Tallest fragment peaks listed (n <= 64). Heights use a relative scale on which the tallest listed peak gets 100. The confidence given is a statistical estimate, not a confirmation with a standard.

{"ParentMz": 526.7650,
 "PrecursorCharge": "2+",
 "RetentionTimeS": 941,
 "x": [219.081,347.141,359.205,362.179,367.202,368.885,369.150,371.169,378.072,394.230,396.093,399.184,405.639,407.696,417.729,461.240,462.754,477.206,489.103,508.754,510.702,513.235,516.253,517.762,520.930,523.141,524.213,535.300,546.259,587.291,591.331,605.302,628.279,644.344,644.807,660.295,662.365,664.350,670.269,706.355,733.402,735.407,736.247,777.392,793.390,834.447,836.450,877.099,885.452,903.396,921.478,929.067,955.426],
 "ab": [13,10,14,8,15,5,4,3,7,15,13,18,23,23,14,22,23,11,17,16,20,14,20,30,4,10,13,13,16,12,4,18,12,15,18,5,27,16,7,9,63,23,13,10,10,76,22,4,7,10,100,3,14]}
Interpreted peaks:
219.081	b2
367.202	y6++
417.729	y7++
461.240	y8++
517.762	precursor-H2O++
644.344	y5-H2O
662.365	y5
733.402	y6
834.447	y7
921.478	y8
Match: MSTAFRPDK 98%
PTMs: none; Monoisotopic mass: 1051.5121 Da; Bonds covered: 4 of 8; Source protein: Uronate isomerase (uxaC, A5FC03); Protein positions: 180-188; Neutral mass: 1051.515 Da

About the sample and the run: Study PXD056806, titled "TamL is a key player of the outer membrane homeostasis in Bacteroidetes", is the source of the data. Sample: Flavobacterium johnsoniae. Sample details: medium: CYE medium. Protease: trypsin. Spectra were acquired on timsTOF Pro.